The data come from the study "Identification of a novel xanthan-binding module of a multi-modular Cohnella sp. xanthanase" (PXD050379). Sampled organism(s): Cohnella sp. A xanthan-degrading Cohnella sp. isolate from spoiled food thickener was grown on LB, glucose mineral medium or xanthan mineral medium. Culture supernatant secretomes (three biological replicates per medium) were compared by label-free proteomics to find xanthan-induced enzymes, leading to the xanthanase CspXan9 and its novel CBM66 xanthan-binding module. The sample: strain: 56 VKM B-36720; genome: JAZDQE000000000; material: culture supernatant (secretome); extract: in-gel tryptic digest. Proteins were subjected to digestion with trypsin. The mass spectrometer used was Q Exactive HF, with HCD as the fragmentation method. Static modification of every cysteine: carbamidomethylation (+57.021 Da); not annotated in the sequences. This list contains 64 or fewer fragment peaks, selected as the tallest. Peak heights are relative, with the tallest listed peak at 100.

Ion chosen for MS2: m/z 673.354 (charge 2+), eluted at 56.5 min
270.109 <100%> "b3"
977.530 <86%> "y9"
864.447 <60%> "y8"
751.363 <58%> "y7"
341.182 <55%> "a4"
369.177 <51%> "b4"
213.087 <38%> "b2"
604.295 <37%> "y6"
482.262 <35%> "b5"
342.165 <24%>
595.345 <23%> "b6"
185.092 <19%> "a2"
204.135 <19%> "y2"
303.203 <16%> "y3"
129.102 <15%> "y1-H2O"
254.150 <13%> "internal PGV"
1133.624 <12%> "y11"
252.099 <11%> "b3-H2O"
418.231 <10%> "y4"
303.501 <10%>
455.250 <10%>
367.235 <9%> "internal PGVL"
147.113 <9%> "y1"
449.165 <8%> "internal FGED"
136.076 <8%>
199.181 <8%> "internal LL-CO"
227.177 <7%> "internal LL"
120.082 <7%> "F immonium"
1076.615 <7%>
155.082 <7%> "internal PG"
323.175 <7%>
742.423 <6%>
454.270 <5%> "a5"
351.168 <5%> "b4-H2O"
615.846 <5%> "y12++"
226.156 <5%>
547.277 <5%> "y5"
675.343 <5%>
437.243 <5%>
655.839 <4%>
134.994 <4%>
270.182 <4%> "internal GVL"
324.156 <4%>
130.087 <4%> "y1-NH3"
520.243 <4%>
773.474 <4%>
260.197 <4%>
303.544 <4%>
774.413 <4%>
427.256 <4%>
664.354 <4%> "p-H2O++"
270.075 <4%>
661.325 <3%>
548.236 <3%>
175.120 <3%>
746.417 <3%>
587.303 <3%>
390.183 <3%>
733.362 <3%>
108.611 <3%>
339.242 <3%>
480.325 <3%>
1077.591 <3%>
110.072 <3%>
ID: DPGVLLFGEDVGK (confident)
Elemental formula: C61H96N14O20
Explained intensity: 82%
Backbone bonds with an ion: 12 of 12
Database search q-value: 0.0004
Protein: Alpha-ketoacid dehydrogenase subunit beta (KB449_11985, A0ABT6TFT4)
Measured neutral mass: 1344.693 Da